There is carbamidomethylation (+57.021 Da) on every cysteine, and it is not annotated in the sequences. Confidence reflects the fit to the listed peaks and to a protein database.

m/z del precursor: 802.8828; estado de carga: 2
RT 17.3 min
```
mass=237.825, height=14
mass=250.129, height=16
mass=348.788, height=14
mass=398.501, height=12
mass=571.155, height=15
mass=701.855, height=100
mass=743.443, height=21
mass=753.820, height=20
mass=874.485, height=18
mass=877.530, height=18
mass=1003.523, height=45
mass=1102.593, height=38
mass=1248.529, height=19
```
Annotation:
ion	m/z
y12^2	701.855
y8	1003.523
y9	1102.593
y6	743.443
b11	1248.529
y7	874.485
Call: SDNGEVEMTERPIK
Confidence in the match: 90%
Modified residues: none
Elemental formula: C65H109N19O26S
Calculated monoisotopic mass: 1603.7512 Da
Backbone bonds with an ion: 6 of 13
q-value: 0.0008

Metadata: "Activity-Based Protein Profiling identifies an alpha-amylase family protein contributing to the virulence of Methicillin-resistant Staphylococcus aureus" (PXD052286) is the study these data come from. The biological source of the sample is Staphylococcus aureus. Activity-based protein profiling was used to find active retaining glycosidases in methicillin-resistant Staphylococcus aureus as possible drug targets. Live USA300 JE2 cells were labelled with a cocktail of three biotinylated glycosidase probes or with DMSO vehicle, in three biological replicates, and the probe-bound proteins were enriched on streptavidin and identified by LC-MS/MS. Candidate enzymes were then tested by CRISPRi silencing for growth, biofilm formation and virulence. Sample details: strain: USA300 JE2; material: cells; medium: tryptic soy agar with 100 mM MgCl2; time: 24 h growth; extract: streptavidin enrichment of probe-labelled proteins. Digestion enzyme: trypsin. MS/MS on LTQ Orbitrap, fragmentation by CID.